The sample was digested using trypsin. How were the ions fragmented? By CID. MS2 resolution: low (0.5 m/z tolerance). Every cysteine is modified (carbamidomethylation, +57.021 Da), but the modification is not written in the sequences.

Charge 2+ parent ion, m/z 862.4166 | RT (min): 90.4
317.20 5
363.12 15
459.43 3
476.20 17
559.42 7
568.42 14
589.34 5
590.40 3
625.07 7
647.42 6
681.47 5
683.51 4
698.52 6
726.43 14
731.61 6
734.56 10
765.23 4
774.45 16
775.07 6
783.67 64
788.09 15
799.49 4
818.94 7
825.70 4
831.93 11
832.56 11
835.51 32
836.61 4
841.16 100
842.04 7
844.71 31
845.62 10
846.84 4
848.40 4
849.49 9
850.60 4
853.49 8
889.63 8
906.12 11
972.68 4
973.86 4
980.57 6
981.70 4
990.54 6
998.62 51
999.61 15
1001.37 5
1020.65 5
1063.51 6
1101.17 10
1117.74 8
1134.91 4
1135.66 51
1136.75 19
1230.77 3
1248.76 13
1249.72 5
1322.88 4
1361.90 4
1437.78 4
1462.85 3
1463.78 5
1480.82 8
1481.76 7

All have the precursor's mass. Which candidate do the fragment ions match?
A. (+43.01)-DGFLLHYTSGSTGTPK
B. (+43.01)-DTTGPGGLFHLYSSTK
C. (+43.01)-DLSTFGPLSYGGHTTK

It is A, (+43.01)-DGFLLHYTSGSTGTPK. Count of matched b and y ions: 21 for A, 4 for B and 6 for C.

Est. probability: 85%
Assignments: 363.12 (b3), 476.20 (b4), 568.42 (y11^2), 589.34 (b5), 590.40 (y6), 625.07 (y12^2), 647.42 (y7), 698.52 (a6), 726.43 (b6), 734.56 (y8), 774.45 (y15-18^2), 783.67 (y15^2), 835.51 (y9), 836.61 (y9 M+1), 853.49 (parent-18^2), 889.63 (b7), 972.68 (b8-18), 980.57 (y10-18), 981.70 (y10-18 M+1), 990.54 (b8), 998.62 (y10), 999.61 (y10 M+1), 1117.74 (y11-18), 1135.66 (y11), 1136.75 (y11 M+1), 1230.77 (y12-18), 1248.76 (y12), 1249.72 (y12 M+1), 1361.90 (y13), 1462.85 (b14-18), 1463.78 (b14-17), 1480.82 (b14), 1481.76 (b14 M+1)